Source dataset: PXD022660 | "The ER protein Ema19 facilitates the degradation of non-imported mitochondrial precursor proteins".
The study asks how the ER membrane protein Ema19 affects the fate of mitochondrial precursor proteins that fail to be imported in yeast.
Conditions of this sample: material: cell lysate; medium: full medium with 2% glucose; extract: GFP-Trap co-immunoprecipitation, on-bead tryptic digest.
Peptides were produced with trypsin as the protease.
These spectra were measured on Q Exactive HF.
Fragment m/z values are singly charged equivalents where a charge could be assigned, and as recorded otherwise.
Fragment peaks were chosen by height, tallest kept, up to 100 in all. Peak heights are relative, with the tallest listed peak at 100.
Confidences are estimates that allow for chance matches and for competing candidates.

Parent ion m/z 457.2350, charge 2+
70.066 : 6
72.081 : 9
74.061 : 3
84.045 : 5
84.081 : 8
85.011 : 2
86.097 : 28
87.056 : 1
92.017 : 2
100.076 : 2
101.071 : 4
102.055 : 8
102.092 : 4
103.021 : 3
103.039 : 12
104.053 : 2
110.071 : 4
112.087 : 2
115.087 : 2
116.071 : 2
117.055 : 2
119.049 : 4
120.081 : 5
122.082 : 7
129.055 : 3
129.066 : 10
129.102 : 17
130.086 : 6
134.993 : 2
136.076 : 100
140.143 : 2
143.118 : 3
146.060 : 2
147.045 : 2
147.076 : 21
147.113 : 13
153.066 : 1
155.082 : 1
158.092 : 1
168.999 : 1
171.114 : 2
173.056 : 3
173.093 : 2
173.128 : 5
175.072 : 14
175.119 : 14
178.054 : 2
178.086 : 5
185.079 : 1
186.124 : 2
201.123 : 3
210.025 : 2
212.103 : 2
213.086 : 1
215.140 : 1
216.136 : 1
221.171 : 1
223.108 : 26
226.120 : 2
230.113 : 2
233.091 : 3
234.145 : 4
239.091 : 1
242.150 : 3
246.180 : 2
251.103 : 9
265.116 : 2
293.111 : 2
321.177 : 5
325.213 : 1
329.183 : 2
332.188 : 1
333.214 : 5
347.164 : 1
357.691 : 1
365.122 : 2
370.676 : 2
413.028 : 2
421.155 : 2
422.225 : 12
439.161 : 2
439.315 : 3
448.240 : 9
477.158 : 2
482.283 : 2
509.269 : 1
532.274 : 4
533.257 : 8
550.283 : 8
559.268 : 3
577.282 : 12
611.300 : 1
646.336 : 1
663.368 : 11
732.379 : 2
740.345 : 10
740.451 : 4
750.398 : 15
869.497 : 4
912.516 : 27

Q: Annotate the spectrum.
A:
| m/z | ion |
|---|---|
| 147.11 | y1 |
| 234.15 | y2 |
| 321.18 | y3 |
| 422.23 | y4 |
| 550.28 | y5 |
| 663.37 | y6 |
| 332.19 | y6^2+ |
| 750.40 | y7 |
| 251.10 | b2 |
| 129.10 | y1-18 |
| 130.09 | y1-17 |
| 216.14 | y2-18 |
| 532.27 | y5-18 |
| 533.26 | y5-17 |
| 646.34 | y6-17 |
| 233.09 | b2-18 |
| 223.11 | a2 |
| 147.08 | internal SS-28 |
| 173.13 | internal SI-28 |
| 175.07 | internal SS |
| 201.12 | internal SI |
| 212.10 | internal QT-18 |
| 230.11 | internal QT |
| 242.15 | internal IQ |
| 329.18 | internal SIQ |
| 74.06 | immonium T |
| 84.05 | immonium Q-17 |
| 84.08 | immonium K-17 |
| 86.10 | immonium L/I |
| 101.07 | immonium Q |
| 136.08 | immonium Y |

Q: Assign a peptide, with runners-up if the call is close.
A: YSIQTSSK
Certainty: 99%